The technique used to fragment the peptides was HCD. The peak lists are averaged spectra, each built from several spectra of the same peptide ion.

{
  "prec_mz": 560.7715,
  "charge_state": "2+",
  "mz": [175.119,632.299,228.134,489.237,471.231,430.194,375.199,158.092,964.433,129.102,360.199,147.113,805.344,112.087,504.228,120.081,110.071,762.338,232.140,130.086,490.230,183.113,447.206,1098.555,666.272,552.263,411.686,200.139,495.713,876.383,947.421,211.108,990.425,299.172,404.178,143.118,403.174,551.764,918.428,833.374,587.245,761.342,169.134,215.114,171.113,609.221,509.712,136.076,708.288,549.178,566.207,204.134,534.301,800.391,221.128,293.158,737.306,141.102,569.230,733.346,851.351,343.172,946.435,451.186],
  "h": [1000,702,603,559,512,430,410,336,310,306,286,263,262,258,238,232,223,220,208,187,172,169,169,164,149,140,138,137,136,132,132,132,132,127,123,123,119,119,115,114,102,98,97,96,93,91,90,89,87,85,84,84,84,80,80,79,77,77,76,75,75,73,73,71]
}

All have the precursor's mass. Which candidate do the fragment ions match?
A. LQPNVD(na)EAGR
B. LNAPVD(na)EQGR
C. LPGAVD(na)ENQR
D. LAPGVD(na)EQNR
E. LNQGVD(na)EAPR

B, sequence LNAPVD(na)EQGR. Matched b and y ions: 5 for A, 12 for B, 3 for C, 3 for D and 5 for E.

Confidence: very high
Identified fragments: {"112.087": "imm. R-NH3", "158.092": "y(1)-NH3", "175.119": "y(1)", "200.139": "a(2)", "211.108": "b(2)-NH3", "215.114": "y(2)-NH3", "228.134": "b(2)", "232.140": "y(2)", "299.172": "b(3)", "343.172": "y(3)-NH3", "360.199": "y(3)", "403.174": "y(7)-NH3++", "411.686": "y(7)++", "447.206": "y(8)++", "471.231": "y(4)-H2O", "489.237": "y(4)", "495.713": "y(9)-NH3++", "504.228": "y(9)++", "551.764": "precursor-H2O++", "552.263": "precursor-NH3++", "609.221": "y(5)-NH3", "632.299": "b(6)", "708.288": "y(6)-NH3", "733.346": "a(7)", "761.342": "b(7)", "805.344": "y(7)-NH3", "876.383": "y(8)-NH3", "918.428": "a(9)", "946.435": "b(9)", "990.425": "y(9)-NH3"}